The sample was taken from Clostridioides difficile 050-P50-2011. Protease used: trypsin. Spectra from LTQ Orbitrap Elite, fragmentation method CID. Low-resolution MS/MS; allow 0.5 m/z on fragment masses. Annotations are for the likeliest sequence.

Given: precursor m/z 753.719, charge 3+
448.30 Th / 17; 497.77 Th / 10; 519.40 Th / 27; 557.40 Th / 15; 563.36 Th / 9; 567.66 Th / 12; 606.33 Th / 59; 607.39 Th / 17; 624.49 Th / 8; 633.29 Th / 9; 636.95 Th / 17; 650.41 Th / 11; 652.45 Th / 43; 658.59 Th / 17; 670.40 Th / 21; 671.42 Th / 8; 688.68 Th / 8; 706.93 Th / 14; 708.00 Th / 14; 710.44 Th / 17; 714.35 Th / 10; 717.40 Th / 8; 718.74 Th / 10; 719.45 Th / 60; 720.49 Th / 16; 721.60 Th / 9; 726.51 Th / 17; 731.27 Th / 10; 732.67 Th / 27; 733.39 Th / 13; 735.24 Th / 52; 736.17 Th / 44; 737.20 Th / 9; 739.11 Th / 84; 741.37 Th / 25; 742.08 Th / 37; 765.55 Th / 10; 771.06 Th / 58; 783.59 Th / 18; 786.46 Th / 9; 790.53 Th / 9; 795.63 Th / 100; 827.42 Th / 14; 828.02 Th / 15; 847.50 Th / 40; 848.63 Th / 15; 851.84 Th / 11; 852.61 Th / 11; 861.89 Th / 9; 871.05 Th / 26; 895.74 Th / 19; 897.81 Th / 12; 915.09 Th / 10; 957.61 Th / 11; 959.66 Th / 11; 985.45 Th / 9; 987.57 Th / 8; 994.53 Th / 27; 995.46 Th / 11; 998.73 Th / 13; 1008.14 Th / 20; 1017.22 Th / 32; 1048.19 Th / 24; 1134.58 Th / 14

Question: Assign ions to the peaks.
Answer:
448.30: y4
519.40: y5
557.40: b6
563.36: y11²⁺
606.33: y6
607.39: y6 13C
633.29: b12²⁺
636.95: y12²⁺
652.45: b7-H2O
670.40: b7
671.42: b7 13C
706.93: b13²⁺
710.44: y13²⁺
719.45: y7
720.49: y7 13C
735.24: b14²⁺
739.11: y14²⁺
771.06: b15²⁺
790.53: y8
795.63: y15²⁺
827.42: b16²⁺
847.50: y9
848.63: y9 13C
871.05: b17²⁺
895.74: y17²⁺
959.66: y19²⁺
987.57: b10
994.53: y10
995.46: y10 13C
1017.22: y20²⁺
1134.58: b11

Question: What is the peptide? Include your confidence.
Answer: IIDGASILGM(ox)FMM(ox)GALSATTVK
Estimated confidence: secure

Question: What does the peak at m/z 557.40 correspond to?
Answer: At m/z 557.40 the ion is b6, which denotes the first 6 residues (IIDGAS), charge 1+.

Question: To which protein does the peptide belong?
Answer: PTS system mannose/fructose/sorbose transporter subunit IID (manZ_3, A0AAX3H5D2), residues 199 to 220 (not unique: other genes encoding it, 3).

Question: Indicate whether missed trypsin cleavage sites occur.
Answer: Zero.

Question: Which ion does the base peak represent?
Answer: m/z 795.63 = y15²⁺; the last 15 residues (LGMFMMGALSATTVK), charge 2+.